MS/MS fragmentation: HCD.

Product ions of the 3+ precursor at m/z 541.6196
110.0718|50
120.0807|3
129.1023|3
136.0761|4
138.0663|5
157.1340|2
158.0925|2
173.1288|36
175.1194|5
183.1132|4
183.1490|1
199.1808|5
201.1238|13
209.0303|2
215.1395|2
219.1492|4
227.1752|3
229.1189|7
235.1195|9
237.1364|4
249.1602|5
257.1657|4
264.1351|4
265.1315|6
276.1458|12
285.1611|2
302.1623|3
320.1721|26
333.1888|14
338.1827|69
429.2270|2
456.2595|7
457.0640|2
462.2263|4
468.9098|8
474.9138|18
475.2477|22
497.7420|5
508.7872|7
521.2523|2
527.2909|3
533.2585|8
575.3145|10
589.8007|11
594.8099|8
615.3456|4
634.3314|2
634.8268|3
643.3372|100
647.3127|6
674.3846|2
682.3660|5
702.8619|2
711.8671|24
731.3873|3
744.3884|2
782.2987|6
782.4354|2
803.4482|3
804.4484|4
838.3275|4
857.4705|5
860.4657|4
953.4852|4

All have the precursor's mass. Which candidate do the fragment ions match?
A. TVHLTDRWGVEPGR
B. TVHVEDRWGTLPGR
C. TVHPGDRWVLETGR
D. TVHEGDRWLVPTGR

TVHPGDRWVLETGR, option C.

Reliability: secure
Ion assignments: 110.07 = imm. H, 158.09 = y(1)-NH3, 173.13 = a(2), 175.12 = y(1), 183.11 = b(2)-H2O, 201.12 = b(2), 235.12 = internal HP, 237.14 = internal VH, 320.17 = b(3)-H2O, 333.19 = y(3), 338.18 = b(3), 429.23 = y(11)³⁺, 474.91 = y(12)³⁺, 475.25 = y(12)³⁺ M+1, 508.79 = y(8)²⁺, 575.31 = y(5), 594.81 = y(10)²⁺, 634.33 = y(11)-H2O²⁺, 634.83 = y(11)-NH3²⁺, 643.34 = y(11)²⁺, 674.38 = y(6), 702.86 = y(12)-H2O²⁺, 711.87 = y(12)²⁺, 860.47 = y(7)